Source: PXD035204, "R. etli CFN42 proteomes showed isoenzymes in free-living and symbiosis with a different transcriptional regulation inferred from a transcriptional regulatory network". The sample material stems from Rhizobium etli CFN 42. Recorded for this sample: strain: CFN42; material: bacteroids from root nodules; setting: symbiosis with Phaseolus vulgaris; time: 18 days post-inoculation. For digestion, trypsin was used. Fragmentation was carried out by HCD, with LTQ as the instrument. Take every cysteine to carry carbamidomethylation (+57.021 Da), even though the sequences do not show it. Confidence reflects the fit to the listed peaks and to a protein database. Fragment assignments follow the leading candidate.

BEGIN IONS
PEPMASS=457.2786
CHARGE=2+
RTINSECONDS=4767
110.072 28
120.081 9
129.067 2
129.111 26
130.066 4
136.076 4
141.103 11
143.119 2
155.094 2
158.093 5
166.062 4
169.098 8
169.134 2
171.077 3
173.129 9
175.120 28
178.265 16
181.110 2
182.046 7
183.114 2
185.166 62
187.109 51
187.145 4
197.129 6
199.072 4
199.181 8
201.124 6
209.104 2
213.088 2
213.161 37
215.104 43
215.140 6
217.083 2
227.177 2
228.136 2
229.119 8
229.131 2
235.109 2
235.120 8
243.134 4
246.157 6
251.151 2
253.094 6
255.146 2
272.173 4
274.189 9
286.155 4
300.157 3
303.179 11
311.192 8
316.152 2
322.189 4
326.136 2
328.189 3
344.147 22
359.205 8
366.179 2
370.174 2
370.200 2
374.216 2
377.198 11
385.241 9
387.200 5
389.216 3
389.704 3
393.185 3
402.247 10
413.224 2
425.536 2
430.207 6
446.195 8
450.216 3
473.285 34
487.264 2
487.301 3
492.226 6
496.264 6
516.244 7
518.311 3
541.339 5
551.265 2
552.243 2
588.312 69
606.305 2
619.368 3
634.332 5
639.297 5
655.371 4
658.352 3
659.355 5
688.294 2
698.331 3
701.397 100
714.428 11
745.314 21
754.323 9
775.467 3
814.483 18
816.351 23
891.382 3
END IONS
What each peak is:
- y1+ +R, 175.120
- y2+ +A, 246.157
- y3+ +G, 303.179
- y4+ +V, 402.247
- y5+ +A, 473.285
- y6+ +D, 588.312
- y7+ +I, 701.397
- y8+ +L, 814.483
- b2+ +VL, 213.161
- y1-NH3+, 158.093
- y2-NH3+, 229.131
- y3-NH3+, 286.155
- a2+, 185.166
- internal-AVG, 228.136
- internal-IDA, 300.157
ID: VLIDAVGAR [very high, 99%]
Formula: C40H72N12O12; Error: +3.7 ppm; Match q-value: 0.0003; Source protein: Phospholipase D (cls, Q2K0M3); Position in protein: 151-159; Stretches of unproven order: none
Probably co-isolated: DM(+15.99)TIHDFDMAR/3 at m/z 456.53, with y3+ 377.198, y4+ 492.226, y5+ 639.297, y6+ 754.323, y7+ 891.382